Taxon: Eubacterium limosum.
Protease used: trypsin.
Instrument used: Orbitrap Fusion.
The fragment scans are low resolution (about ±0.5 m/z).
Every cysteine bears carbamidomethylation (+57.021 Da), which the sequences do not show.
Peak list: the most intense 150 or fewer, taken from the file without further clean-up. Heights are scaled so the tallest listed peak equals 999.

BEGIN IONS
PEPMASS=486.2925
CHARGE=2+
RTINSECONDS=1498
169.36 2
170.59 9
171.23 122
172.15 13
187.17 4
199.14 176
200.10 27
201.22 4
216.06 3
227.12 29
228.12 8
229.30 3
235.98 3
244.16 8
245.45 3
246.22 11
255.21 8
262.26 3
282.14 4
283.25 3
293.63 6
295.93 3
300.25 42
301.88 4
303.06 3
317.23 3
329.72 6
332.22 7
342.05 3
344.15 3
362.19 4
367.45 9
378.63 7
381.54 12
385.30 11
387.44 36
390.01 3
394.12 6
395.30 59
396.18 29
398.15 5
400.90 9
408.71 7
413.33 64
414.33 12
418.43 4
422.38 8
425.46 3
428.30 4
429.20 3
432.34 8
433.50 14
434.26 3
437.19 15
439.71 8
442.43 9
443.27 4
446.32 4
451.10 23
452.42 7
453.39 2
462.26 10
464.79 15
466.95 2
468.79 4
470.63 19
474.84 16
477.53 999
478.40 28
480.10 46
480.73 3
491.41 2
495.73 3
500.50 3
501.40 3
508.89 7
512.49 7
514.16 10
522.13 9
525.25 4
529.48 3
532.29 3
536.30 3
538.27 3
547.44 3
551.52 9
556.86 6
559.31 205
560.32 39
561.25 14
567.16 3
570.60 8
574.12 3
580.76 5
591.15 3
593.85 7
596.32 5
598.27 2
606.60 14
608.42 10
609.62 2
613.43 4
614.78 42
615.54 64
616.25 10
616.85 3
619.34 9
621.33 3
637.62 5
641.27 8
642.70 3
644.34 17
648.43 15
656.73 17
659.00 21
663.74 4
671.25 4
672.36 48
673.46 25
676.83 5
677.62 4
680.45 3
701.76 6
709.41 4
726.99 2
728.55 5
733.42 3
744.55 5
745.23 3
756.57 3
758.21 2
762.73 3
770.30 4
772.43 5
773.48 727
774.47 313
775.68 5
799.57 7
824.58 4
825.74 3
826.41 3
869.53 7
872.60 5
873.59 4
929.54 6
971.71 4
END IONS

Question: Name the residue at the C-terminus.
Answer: Lysine (K)

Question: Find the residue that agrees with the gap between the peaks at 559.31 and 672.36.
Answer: The residue matching the gap of 113.05 is leucine or isoleucine (L/I), residue mass 113.08.

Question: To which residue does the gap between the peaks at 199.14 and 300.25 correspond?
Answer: The gap amounts to 101.11; the matching residue is threonine (T) at residue mass 101.05.

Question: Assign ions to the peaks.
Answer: 559.31 y5; 672.36 y6; 773.48 y7; 387.44 y7++; 199.14 b2; 300.25 b3; 413.33 b4; 395.30 b4-H2O; 171.23 a2; 477.53 prec-H2O++; 414.33 b4 iso1; 560.32 y5 iso1; 673.46 y6 iso1; 774.47 y7 iso1

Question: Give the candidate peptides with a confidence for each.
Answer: VVTIPSEVK [confident, 99%]

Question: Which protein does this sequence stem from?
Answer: Iron ABC transporter substrate-binding protein (PTZ04_09190, A0ABT5UNB2), residues 47 to 55 (shared; other genes: 2).

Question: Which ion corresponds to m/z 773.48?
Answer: The ion y7 gives the peak at m/z 773.48; it corresponds to the last 7 residues (TIPSEVK), charge 1+.

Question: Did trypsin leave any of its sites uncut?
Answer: Count: 0.